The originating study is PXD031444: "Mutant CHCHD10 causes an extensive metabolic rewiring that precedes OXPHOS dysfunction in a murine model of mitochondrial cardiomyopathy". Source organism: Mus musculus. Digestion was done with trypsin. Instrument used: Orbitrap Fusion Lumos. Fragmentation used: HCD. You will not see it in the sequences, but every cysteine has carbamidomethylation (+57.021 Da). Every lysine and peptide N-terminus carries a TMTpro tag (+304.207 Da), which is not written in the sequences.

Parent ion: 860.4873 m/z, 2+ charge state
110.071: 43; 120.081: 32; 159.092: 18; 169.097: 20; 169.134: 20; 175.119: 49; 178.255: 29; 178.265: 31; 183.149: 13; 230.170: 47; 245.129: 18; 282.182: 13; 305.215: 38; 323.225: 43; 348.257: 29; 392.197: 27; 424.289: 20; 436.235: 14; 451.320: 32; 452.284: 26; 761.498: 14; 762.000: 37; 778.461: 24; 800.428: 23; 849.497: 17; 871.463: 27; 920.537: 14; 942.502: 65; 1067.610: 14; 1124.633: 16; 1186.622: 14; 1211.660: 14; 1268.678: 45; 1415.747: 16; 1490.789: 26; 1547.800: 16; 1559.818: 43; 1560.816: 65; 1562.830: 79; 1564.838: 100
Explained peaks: y1 at 175.12, y6 at 778.46, y7 at 849.50, y8 at 920.54, y9 at 1067.61, y10 at 1124.63, y11 at 1211.66, y12 at 1268.68, b1 at 452.28, b5 at 800.43, b6 at 871.46, b7 at 942.50, b9 at 1186.62, a1 at 424.29, int. PFF at 392.20, F immonium at 120.08, cleaved tag at 305.22
Candidate sequences:
1. FGSGFAAPFFIVR	good
Modified residues: only the fixed ones; Elemental formula: C79[13C]7H123N17[15N]2O18; Monoisotopic mass: 1718.9469 Da; Organism: Mus musculus; Measured neutral mass: 1718.960 Da; Termini: one end was not made by the enzyme